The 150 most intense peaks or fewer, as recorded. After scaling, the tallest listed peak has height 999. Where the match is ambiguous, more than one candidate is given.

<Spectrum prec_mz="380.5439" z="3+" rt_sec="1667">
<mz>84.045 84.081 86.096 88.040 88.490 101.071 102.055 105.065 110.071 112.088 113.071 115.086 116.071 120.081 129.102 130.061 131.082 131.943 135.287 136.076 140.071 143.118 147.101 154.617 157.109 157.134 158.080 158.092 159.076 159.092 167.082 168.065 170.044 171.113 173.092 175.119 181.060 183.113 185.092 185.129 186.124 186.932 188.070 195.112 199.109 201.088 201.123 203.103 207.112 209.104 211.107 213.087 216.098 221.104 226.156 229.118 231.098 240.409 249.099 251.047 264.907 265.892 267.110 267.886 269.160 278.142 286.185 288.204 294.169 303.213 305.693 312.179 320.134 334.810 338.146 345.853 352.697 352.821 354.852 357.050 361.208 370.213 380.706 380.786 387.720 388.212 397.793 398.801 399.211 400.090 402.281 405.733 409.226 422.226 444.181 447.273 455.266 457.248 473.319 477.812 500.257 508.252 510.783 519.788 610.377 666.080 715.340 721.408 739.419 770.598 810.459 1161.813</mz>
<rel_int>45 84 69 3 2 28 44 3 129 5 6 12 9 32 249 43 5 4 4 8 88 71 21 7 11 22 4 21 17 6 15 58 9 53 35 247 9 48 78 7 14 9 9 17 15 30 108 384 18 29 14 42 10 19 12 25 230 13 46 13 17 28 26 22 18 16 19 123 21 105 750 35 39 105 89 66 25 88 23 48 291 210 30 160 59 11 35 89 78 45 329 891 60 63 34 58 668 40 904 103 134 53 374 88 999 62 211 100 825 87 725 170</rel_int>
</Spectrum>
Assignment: TEVAEHAVKR 99%
Modified residues: none | Error: +0.4 ppm | Explained intensity: 74% | Bonds covered: 9 of 9 | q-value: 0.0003 | Neutral mass: 1138.610 Da
What each peak is: 84.05 (immonium E-18) | 84.08 (immonium K-17) | 102.06 (immonium E) | 110.07 (immonium H) | 112.09 (immonium R-17) | 143.12 (int VA-28) | 157.11 (y1-18) | 158.09 (y1-17) | 171.11 (int VA) | 173.09 (int AE-28) | 175.12 (y1) | 201.09 (int AE) | 201.12 (int EV-28) | 203.10 (a2) | 209.10 (int HA) | 211.11 (int EV-18) | 213.09 (b2-18) | 229.12 (int EV) | 231.10 (b2) | 249.10 (int EH-18) | 267.11 (int EH) | 286.19 (y2-17) | 303.21 (y2) | 305.69 (y5^2+) | 320.13 (int AEH-18) | 338.15 (int AEH) | 361.21 (y6-18^2+) | 370.21 (y6^2+) | 402.28 (y3) | 405.73 (y7^2+) | 455.27 (y8^2+) | 473.32 (y4) | 510.78 (y9-18^2+) | 519.79 (y9^2+) | 610.38 (y5) | 721.41 (y6-18) | 739.42 (y6) | 810.46 (y7)

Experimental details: The sample under study is from Mus musculus. Recorded for this sample: strain: CBB6F1; material: mandible (dentary); genotype: wild type; treatment: post-mortem at 21 °C; time: 24 h post-mortem. The peptides result from digestion with trypsin. The mass spectrometer used for acquisition was Q Exactive.